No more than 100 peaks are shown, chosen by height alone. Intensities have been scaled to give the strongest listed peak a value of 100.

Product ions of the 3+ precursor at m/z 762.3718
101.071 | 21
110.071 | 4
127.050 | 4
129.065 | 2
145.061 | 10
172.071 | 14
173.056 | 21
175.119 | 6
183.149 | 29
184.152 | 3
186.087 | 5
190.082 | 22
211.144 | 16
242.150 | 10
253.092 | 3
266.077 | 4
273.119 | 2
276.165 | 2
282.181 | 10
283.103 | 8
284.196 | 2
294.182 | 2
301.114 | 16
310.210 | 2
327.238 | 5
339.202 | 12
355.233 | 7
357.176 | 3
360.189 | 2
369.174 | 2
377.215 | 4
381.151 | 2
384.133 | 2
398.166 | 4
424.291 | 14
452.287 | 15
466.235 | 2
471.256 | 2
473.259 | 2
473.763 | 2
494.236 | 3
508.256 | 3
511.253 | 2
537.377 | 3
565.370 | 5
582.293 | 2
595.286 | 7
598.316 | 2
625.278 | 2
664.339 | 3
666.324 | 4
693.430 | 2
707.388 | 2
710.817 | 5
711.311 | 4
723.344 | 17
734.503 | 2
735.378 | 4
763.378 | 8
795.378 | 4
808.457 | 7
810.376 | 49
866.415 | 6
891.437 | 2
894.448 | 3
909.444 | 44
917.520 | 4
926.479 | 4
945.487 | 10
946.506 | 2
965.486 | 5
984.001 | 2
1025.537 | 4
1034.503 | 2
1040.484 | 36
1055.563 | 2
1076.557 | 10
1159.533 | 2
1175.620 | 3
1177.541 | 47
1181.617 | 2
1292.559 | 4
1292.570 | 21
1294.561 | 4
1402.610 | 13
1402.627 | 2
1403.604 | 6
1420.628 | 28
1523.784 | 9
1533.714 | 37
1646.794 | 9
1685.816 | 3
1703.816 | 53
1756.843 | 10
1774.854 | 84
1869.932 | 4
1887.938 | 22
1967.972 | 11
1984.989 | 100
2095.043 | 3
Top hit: DGQPLAGLIQDHMVSGASMTTR
Probability correct: 0.99
Other candidates: none close
Mods: none | Chemical formula: C94H157N29O33S2 | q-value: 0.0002 | Measured neutral mass: 2284.094 Da | Order not shown by the fragments: D1-G2
Fragment matches: Q immonium 101.071; H immonium 110.071; internal AG 129.065; a2 145.061; b2 173.056; y1 175.119; internal PL-CO 183.149; internal PL-CO M+1 184.152; internal GQ 186.087; internal PL 211.144; internal IQ 242.150; internal DH 253.092; a3 273.119; y2 276.165; internal PLA 282.181; b3-H2O 283.103; internal GLI 284.196; b3 301.114; internal QPL 339.202; internal LIQ 355.233; internal IQD 357.176; y3-NH3 360.189; y3 377.215; internal QDH 381.151; internal DHM 384.133; b4 398.166; internal PLAGL 452.287; internal IQDH 494.236; y4 508.256; b5 511.253; internal PLAGLI 565.370; b6 582.293; y5 595.286; y6 666.324; y13²⁺ 710.817; y7 723.344; y8 810.376; y9-H2O 891.437; y9 909.444; y19-H2O²⁺ 984.001; y10 1040.484; y11-H2O 1159.533; y11 1177.541; y12 1292.570; y13-H2O 1402.627; y13 1420.628; y14 1533.714; y15 1646.794; y16-H2O 1685.816; y16 1703.816; y17-H2O 1756.843; y17 1774.854; y18-H2O 1869.932; y18 1887.938; y19-NH3 1967.972; y19 1984.989; y20-H2O 2095.043

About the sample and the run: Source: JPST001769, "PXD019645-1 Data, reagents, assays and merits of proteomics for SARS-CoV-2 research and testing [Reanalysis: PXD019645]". Enzymatic digestion was performed using trypsin. Source instrument: Orbitrap Fusion Lumos.